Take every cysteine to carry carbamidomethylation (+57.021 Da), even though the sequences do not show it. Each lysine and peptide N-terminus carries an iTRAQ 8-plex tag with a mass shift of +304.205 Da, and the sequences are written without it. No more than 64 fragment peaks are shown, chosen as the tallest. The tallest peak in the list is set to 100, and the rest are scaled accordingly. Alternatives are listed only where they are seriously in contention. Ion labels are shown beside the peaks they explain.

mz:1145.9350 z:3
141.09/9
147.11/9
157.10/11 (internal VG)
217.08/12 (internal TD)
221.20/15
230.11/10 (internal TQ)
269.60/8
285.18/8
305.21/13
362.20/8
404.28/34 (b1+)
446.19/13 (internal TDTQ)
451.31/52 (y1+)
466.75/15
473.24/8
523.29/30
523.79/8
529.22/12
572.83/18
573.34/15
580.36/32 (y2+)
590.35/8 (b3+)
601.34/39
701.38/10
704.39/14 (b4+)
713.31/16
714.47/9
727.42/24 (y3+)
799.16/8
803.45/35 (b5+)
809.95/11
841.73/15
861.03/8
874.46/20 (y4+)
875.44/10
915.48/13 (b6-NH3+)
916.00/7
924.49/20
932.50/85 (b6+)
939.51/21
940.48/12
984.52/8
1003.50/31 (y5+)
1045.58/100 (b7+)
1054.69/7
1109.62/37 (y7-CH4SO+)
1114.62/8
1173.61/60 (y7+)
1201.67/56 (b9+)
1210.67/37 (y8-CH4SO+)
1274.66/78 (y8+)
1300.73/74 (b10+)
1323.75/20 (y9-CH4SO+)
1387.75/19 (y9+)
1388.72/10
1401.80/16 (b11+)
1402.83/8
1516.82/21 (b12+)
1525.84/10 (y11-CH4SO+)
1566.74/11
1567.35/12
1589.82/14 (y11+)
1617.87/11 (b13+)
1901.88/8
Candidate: VGENVEIVGVTDTQTTTITGIEM[+15.9949]FQ[+0.9840]K, probability 99%
Modifications: oxidation on M23 and deamidation on Q25
Chemical formula: C135[13C]14H247N35[15N]2O52S
Precursor mass error: -3.5 ppm
Matched intensity: 69%
Bonds covered: 20 of 25
Organism: Phaeodactylum tricornutum
Precursor neutral mass: 3434.783 Da

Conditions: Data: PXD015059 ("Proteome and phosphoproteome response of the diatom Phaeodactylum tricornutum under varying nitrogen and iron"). Sample: Phaeodactylum tricornutum. The sample: material: cells. Proteolytic enzyme: trypsin. These spectra were measured on LTQ Orbitrap Velos.